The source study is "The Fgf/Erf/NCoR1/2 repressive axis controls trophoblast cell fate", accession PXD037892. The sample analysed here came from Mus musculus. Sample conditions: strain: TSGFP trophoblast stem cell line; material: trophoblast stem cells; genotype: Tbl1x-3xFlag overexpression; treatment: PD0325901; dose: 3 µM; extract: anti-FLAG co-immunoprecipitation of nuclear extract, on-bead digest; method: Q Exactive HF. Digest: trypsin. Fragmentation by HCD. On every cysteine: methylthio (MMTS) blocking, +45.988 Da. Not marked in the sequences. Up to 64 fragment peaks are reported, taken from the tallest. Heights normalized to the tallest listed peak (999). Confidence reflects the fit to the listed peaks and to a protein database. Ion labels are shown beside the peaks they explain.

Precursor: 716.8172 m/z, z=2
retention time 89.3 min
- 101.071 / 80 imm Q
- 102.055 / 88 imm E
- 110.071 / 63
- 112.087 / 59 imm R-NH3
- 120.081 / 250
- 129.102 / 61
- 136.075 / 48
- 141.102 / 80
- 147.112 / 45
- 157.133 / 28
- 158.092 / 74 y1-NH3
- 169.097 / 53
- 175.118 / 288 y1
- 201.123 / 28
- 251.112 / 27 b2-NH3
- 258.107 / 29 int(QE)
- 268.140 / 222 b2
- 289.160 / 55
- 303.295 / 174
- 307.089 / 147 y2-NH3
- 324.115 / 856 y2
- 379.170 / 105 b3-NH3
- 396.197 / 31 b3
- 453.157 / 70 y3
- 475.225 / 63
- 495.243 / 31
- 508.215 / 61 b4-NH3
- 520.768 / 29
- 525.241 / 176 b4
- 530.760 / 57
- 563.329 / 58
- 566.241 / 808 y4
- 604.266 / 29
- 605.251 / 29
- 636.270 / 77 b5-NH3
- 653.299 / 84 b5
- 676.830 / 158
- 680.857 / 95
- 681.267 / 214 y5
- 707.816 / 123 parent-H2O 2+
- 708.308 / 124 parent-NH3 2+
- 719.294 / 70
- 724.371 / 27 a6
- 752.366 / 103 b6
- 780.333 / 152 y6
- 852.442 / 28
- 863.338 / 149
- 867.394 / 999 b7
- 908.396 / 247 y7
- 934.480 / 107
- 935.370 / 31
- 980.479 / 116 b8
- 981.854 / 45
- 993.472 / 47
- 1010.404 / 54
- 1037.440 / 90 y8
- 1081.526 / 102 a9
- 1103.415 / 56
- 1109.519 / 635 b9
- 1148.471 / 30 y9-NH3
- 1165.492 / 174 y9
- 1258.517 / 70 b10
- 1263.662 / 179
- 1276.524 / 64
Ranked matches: {"[Gln->pyro-Glu]-QRQEQVDLECR": "99%"}
Mods: cyclisation to pyroglutamate on the N-terminus | Chemical formula: C56H93N19O21S2 | Calculated monoisotopic mass: 1431.6235 Da | Precursor error: -2.5 ppm | Matched intensity: 74% | Cleavages seen: 9 of 10 | From protein: Nuclear receptor corepressor 1 (Ncor1, Q60974) | Protein positions: 990-1000 | Protein's organism: Mus musculus | Order not fixed by the main ion series: Q1-R2